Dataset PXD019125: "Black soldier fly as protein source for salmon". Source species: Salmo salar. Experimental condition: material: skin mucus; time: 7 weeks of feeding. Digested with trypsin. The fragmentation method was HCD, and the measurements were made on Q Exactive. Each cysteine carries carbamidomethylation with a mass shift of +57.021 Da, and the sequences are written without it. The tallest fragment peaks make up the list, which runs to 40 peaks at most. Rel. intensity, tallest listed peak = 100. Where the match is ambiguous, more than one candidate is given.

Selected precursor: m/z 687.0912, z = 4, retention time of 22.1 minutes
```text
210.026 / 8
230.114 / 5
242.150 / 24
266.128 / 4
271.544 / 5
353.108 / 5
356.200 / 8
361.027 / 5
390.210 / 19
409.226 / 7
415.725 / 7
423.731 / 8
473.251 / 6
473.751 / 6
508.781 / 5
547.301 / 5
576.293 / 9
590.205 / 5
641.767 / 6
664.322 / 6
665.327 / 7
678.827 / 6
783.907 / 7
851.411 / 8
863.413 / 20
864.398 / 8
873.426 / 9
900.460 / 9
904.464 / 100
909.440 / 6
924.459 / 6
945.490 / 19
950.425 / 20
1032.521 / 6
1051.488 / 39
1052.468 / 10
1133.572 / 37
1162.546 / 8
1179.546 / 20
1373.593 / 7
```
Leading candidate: KNSRQPYAVSGLAGHQTSAESWGTGR, probable, 90%
Mods: none | Molecular formula: C116H181N39O39 | Calculated monoisotopic mass: 2744.3379 Da | Precursor mass error: -0.8 ppm | Share of listed intensity explained: 43% | Backbone bonds with an ion: 10 of 25 | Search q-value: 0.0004 | Order not fixed by the main ion series: K1-P6, Y7-A8, S10-A13, G14-H15, A19-S21, G23-R26
Labelled peaks: y4 (390.210), y5 (576.293), y8 (863.413), y9 (950.425), y10 (1051.488), y11 (1179.546), y13 (1373.593), y17++ (851.411), b6++ (356.200), b8 (945.490), b8++ (473.251), b15++ (783.907), GLA internal (242.150), AGH internal (266.128), b8++ iso1 (473.751)